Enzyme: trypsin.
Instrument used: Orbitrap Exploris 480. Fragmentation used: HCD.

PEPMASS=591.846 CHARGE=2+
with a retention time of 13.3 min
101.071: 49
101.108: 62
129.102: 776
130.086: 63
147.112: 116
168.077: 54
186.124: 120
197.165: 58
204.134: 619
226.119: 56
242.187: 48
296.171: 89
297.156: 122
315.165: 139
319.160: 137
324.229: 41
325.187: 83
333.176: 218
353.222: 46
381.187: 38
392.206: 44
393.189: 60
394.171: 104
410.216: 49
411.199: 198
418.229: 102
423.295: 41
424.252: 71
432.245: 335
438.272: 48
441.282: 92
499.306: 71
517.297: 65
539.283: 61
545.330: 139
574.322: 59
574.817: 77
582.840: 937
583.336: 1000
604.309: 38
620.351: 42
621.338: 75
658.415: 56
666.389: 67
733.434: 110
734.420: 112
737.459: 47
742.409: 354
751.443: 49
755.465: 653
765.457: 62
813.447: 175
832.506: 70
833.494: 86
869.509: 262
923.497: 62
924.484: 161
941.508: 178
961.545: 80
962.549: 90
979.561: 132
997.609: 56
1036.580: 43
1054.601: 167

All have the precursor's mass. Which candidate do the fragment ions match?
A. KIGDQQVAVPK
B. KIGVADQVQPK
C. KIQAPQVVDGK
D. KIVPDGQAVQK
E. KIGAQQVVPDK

It is C, KIQAPQVVDGK. Series b and y, matched ions: 5 for A, 5 for B, 15 for C, 5 for D and 6 for E.

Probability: 99%
Matched peaks: {"583.336": "prec-NH3++", "582.840": "prec-H2O++", "129.102": "y1-H2O", "204.134": "y2", "742.409": "y7", "941.508": "y9", "813.447": "y8", "1054.601": "y10", "924.484": "y9-NH3", "319.160": "y3", "979.561": "b9", "297.156": "QAP internal", "186.124": "y2-H2O", "147.112": "y1", "418.229": "y4", "441.282": "b4", "962.549": "b9-H2O M+1", "325.187": "b6-NH3++", "961.545": "b9-H2O", "424.252": "b4-NH3", "666.389": "b6", "517.297": "y5", "130.086": "y1-NH3", "765.457": "b7", "101.108": "a1", "923.497": "y9-H2O", "539.283": "PQVVD internal", "226.119": "PQ internal", "101.071": "immonium Q", "242.187": "b2", "353.222": "b3-NH3", "1036.580": "b10"}
Likely co-fragmented peptide: QGKNPLIVEGK, 2+, precursor 591.85. Ions: y3 333.176, y4 432.245, y5 545.330, y6 658.415, b7 751.443, y7 755.465, y8 869.509, y9 997.609